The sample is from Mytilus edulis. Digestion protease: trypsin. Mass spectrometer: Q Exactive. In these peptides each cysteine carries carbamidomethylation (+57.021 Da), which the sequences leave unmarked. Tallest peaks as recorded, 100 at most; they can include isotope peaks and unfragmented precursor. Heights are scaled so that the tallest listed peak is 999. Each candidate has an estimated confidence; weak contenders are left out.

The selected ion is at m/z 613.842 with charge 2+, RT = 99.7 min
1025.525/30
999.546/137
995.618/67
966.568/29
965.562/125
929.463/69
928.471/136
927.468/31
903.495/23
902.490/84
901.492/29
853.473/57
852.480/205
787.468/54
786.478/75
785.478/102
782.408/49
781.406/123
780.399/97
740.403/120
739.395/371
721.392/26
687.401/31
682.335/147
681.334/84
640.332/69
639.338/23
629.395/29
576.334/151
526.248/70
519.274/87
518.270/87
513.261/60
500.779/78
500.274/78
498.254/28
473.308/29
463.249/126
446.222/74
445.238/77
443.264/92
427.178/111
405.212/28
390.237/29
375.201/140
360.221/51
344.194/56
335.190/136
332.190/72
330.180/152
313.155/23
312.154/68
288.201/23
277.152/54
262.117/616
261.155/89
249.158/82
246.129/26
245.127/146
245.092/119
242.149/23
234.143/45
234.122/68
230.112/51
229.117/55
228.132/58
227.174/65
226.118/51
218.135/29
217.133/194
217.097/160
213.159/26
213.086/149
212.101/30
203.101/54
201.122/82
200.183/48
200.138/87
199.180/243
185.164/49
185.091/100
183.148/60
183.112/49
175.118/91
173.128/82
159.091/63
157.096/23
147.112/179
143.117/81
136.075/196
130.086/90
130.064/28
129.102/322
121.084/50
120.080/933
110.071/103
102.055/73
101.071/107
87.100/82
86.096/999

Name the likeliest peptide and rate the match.
FNLLYLQTSK [very strong, 99%]

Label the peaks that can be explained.
86.096 imm L/I, 87.100 imm L/I isotope, 101.071 imm Q, 120.080 imm F, 121.084 imm F isotope, 129.102 y1-H2O, 130.086 y1-NH3, 136.075 imm Y, 147.112 y1, 199.180 LL-CO internal, 200.138 NL-CO internal, 200.183 LL-CO internal isotope, 212.101 QT-H2O internal, 227.174 LL internal, 228.132 NL internal, 230.112 QT internal, 234.122 a2, 234.143 y2, 242.149 LQ internal, 245.092 b2-NH3, 249.158 LY-CO internal, 262.117 b2, 277.152 LY internal, 335.190 y3, 375.201 b3, 390.237 LLY internal, 405.212 YLQ internal, 445.238 y4-H2O, 446.222 y4-NH3, 463.249 y4, 576.334 y5, 739.395 y6, 740.403 y6 isotope, 852.480 y7, 965.562 y8, 966.568 y8 isotope